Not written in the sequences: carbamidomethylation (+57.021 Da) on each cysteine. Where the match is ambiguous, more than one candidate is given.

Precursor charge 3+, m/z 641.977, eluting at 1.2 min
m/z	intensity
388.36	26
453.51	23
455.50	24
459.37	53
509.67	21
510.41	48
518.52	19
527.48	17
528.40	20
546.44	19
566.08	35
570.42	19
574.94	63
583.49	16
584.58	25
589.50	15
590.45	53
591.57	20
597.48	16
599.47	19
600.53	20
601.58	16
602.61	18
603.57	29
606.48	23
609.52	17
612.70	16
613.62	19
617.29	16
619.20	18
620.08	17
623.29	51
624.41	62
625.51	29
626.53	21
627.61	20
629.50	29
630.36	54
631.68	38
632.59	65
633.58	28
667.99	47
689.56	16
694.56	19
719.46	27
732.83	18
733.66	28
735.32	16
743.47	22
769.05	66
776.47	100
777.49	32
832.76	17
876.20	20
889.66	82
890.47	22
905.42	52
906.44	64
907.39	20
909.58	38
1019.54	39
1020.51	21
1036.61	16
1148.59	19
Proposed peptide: LAGINNCYLEGEMAQIK, probability 99%
Modified residues: only the fixed ones | Molecular formula: C82H134N22O27S2 | Intensity explained: 46% | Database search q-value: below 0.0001 | Order not fixed by the main ion series: L1-C7, Q15-I16
Peak assignments: 388.36 [y3] | 459.37 [y4] | 590.45 [y5] | 719.46 [y6] | 776.47 [y7] | 905.42 [y8] | 453.51 [y8++] | 743.47 [b7] | 906.44 [b8] | 1019.54 [b9] | 1148.59 [b10] | 574.94 [b10++] | 603.57 [b11++] | 667.99 [b12++] | 733.66 [b13++] | 769.05 [b14++] | 889.66 [b16++] | 566.08 [b10-H2O++] | 777.49 [y7 iso1] | 907.39 [b8 iso1] | 1020.51 [b9 iso1]

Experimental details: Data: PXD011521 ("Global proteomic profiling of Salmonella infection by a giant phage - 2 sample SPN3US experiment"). The peptides result from digestion with trypsin. Acquisition was done on LTQ Orbitrap Velos. Fragment masses are of low resolution, good to about 0.5 m/z.